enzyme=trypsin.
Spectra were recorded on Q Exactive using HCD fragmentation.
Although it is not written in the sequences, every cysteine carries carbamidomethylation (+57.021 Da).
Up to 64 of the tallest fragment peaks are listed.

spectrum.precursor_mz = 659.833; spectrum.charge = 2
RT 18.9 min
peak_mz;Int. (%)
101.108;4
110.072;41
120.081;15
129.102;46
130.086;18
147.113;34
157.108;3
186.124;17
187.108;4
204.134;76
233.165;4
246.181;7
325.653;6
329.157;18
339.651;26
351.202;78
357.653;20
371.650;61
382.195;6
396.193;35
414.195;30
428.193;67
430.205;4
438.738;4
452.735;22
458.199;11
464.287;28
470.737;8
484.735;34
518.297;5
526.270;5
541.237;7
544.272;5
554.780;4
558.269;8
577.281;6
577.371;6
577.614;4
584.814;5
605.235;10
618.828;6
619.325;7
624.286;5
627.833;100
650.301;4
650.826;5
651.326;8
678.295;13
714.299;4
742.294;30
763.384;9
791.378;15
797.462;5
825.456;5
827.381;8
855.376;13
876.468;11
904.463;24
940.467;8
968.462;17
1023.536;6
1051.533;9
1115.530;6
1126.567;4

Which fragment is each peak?
mz,ion
147.113,y1+ +K
204.134,y2+ +G
351.202,y3+ +F
464.287,y4+ +L
577.371,y5+ +L
329.157,b3+ +RGD
458.199,b4+ +E
605.235,b5+ +M[+15.9949]
742.294,b6+ +H
371.650,b6++
855.376,b7+ +L
428.193,b7++
968.462,b8+ +L
484.735,b8++
1115.530,b9+ +F
558.269,b9++
129.102,y1-H2O+
130.086,y1-NH3+
186.124,y2-H2O+
187.108,y2-NH3+
797.462,y7-CH4SO+
541.237,b5-CH4SO+
678.295,b6-CH4SO+
791.378,b7-CH4SO+
904.463,b8-CH4SO+
1051.533,b9-CH4SO+
430.205,a4+
714.299,a6+
827.381,a7+
940.467,a8+
627.833,p-CH4SO++
650.826,p-H2O++
101.108,immonium K
110.072,immonium H
120.081,immonium F

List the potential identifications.
RGDEM[+15.9949]HLLFGK, probability 99%

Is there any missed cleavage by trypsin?
After R1; 1 in total.

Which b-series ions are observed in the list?
b3, b4, b5, b6, b7, b8 and b9.